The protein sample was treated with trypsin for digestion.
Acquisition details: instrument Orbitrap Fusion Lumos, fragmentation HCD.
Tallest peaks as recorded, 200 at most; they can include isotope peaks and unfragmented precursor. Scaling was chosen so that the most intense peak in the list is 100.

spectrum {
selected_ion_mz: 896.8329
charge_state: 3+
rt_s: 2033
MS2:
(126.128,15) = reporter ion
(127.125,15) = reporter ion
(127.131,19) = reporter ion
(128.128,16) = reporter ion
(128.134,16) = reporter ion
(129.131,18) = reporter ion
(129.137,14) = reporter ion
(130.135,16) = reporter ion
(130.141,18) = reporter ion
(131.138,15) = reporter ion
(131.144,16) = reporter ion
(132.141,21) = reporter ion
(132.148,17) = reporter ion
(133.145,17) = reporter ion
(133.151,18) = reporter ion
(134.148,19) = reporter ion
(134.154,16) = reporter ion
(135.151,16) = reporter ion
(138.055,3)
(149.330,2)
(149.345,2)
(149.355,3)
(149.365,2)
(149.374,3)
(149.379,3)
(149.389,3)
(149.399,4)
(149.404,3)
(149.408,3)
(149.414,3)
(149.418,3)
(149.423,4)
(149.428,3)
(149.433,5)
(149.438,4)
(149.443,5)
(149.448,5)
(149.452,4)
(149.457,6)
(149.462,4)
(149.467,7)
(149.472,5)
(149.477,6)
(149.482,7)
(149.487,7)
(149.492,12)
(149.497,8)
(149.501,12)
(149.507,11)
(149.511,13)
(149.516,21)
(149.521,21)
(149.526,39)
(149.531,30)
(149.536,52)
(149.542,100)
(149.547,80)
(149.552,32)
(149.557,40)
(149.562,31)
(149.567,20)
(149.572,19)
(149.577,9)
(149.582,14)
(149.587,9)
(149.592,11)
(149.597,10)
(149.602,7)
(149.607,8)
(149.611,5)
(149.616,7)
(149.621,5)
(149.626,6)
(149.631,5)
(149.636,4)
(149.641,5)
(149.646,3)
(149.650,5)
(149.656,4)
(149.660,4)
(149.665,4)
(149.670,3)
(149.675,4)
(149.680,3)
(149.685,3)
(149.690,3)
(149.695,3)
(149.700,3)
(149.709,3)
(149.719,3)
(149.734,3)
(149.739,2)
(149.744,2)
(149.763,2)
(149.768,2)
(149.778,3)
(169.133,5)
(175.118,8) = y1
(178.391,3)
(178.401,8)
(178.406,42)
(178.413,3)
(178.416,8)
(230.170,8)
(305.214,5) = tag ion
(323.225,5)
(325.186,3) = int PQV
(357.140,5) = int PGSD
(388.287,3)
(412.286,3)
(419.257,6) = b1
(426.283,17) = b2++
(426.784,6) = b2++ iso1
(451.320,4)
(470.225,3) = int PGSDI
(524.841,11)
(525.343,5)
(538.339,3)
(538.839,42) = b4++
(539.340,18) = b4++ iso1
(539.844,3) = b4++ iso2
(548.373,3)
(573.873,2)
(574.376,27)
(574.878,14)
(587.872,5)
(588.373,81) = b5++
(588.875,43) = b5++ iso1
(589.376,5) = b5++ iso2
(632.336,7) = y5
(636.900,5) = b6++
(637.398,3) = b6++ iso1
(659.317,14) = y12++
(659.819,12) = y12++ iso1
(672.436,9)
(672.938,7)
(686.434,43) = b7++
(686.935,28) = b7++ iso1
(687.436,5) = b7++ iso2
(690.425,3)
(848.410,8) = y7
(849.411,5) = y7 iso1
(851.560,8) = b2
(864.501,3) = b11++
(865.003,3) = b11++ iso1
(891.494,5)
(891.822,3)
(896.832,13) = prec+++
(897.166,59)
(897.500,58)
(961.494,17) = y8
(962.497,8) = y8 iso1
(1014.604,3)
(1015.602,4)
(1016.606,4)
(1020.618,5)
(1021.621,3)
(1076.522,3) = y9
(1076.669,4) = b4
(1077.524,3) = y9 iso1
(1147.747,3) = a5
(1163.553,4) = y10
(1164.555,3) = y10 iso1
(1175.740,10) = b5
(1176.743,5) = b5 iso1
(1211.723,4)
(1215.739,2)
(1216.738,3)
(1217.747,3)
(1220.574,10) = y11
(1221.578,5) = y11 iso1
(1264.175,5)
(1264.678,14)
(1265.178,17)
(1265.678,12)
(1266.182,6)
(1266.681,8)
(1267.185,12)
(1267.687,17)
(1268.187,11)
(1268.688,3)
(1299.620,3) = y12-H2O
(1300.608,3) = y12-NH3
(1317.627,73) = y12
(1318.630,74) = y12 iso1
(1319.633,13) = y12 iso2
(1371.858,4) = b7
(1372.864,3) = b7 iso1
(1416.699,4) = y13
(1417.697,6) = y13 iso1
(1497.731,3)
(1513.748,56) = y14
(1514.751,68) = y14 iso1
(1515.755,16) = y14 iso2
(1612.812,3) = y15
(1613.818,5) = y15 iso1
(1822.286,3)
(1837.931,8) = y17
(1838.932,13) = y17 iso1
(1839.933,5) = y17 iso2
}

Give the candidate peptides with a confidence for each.
[+304.2071]-NK[+304.2071]PQVPVPGSDISETQVER
Reliability: 0.99

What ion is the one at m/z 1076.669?
The peak at m/z 1076.669 is b4: the first 4 residues (NKPQ), charge 1+.

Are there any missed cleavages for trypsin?
None were missed.

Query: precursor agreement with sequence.
We calculate m/z 896.8319, so the error is +1.1 ppm.